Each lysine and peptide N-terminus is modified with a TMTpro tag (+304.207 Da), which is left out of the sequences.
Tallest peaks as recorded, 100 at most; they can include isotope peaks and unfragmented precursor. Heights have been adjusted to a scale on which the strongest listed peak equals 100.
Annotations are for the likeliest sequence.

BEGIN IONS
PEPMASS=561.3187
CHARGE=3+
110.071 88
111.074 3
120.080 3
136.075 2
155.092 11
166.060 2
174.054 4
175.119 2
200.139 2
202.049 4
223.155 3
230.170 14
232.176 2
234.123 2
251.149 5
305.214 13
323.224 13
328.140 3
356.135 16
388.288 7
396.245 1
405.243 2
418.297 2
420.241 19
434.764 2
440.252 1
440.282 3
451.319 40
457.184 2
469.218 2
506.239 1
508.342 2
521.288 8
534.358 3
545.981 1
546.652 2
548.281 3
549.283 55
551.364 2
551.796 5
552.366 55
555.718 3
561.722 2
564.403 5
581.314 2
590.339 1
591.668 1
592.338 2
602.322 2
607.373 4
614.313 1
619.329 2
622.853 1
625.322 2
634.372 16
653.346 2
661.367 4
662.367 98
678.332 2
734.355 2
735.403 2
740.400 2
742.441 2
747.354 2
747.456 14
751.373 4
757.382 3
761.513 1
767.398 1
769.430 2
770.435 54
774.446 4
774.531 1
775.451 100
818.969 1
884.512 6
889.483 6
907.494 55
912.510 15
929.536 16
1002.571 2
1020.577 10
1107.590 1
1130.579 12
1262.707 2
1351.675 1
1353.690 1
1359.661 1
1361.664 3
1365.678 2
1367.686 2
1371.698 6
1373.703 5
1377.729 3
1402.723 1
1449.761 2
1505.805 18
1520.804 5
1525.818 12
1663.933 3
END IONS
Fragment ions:
y1 +K: 451.319
y2 +T: 552.366
y3 +W[Dioxidation]: 770.435
y4 +H: 907.494
y5 +L: 1020.577
y7 +EL: 1262.707
b1 +D: 420.241
b2 +E: 549.283
b3 +L: 662.367
b4 +L: 775.451
b5 +H: 912.510
b6 +W[Dioxidation]: 1130.579
y2-H2O: 534.358
y4-H2O: 889.483
y5-H2O: 1002.571
y7-H2O++: 622.853
a2: 521.288
a3: 634.372
a4: 747.456
a5: 884.512
internal LH-CO: 223.155
internal LH: 251.149
internal HW[Dioxidation]-CO: 328.140
internal HW[Dioxidation]: 356.135
internal HW[Dioxidation]T: 457.184
internal LHW[Dioxidation]: 469.218
H immonium: 110.071
intact tag: 305.214
H immonium M+1: 111.074
Rank 1: DELLHW[Dioxidation]TK
Confidence in the match: 0.90
Precursor error: +0.6 ppm
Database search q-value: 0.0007
Protein: Titin (Ttn, A2ASS6)
Neutral mass: 1680.934 Da
Order taken from the database: none

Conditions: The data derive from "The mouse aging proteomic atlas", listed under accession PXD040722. The sample derives from Mus musculus. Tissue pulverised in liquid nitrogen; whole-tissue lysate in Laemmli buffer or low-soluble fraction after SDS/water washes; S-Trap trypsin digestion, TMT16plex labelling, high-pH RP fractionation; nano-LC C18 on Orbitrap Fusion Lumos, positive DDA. Sample conditions: strain: C57BL/6J; genotype: wild type; mixed in run: ages 6, 15, 24 and 30 months. Protease: trypsin. The mass spectrometer was Orbitrap Fusion Lumos.